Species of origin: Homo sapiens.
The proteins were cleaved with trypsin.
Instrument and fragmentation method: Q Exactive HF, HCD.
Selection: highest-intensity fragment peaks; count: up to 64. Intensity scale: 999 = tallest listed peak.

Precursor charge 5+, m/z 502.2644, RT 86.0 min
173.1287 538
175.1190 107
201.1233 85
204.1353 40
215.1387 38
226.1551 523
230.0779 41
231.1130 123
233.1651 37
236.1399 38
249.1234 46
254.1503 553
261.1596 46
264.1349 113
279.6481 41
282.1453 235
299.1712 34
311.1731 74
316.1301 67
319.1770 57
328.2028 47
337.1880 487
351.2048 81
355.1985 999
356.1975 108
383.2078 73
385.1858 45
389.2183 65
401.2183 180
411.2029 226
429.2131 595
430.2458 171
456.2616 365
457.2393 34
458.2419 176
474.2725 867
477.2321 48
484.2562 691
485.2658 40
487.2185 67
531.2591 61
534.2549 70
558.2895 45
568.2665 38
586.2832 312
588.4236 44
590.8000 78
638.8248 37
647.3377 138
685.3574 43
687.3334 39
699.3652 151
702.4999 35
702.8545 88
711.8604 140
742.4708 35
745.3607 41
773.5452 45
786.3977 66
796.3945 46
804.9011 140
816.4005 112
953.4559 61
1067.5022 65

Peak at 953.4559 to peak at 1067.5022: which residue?
The gap equals 114.0463 and corresponds to asparagine (N), which has a residue mass of 114.0429.

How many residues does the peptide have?
Peptide length = 22 residues.

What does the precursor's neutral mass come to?
2506.286 Da, calculated as (m/z − 1.00728) × 5.

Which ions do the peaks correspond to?
204.1353 [y2]; 351.2048 [y3]; 745.3607 [y6]; 249.1234 [y6+++]; 816.4005 [y7]; 953.4559 [y8]; 477.2321 [y8++]; 1067.5022 [y9]; 534.2549 [y9++]; 590.8000 [y10++]; 647.3377 [y11++]; 711.8604 [y12++]; 804.9011 [y13++]; 201.1233 [b2]; 687.3334 [b7]; 786.3977 [b8]; 638.8248 [y11-NH3++]; 702.8545 [y12-H2O++]; 796.3945 [y13-NH3++]; 385.1858 [b8-NH3++]; 173.1287 [a2]

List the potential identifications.
TVGGKEDVIWELLNHAQEHFGK
Confidence: confident

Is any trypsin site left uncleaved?
No cut occurred after K5, so the count is 1.

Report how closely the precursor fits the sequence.
Against the calculated m/z of 502.2594, the error is +10.0 ppm.

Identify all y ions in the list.
y2, y3, y6, y7, y8, y9, y10, y11, y12 and y13.